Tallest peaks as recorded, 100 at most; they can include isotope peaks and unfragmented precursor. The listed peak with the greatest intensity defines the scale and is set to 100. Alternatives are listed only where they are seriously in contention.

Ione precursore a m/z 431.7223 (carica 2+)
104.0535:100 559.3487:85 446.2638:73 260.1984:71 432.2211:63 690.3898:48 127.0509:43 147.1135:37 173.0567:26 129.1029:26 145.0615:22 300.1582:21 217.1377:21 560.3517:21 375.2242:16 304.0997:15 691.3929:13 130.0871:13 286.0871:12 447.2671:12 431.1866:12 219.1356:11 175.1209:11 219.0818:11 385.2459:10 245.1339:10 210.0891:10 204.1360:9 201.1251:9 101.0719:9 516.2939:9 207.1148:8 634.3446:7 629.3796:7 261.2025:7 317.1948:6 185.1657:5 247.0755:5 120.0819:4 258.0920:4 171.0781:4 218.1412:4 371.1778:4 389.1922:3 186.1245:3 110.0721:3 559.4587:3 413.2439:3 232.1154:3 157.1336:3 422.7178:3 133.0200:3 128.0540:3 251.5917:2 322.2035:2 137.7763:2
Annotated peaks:
y1 147.1135
y2 260.1984
y3 375.2242
y4 446.2638
y5 559.3487
y6 690.3898
b2 173.0567
b3 304.0997
y1-H2O 129.1029
y1-NH3 130.0871
b3-H2O 286.0871
a2 145.0615
precursor-H2O^2 422.7178
int ML-CO 217.1377
int DM-CO 219.0818
int ML 245.1339
int DM 247.0755
int LAD 300.1582
int LADI 413.2439
immonium M 104.0535
int ML-CO 13C 218.1412
y2 13C 261.2025
y4 13C 447.2671
y5 13C 560.3517
y6 13C 691.3929
Candidate peptides:
* GDMLADIK (0.99)
Molecular formula: C36H63N9O13S | Mass error: +4.0 ppm | Share of listed intensity explained: 71% | Bond coverage: 6 of 7 | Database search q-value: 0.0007 | Residues whose order the peaks leave open: G1-D2

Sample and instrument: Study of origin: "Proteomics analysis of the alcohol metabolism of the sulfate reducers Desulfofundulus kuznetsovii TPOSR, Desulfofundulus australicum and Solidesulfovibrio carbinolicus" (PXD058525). Sample conditions: material: cells; genotype: wild type; treatment: electron donor: methanol; dose: 20 mM; medium: sulfate basal medium with cobalt and vitamin B12; time: mid-exponential phase. The digesting enzyme was trypsin. Mass spectrometer: Orbitrap Exploris 480. Fragmentation method: HCD.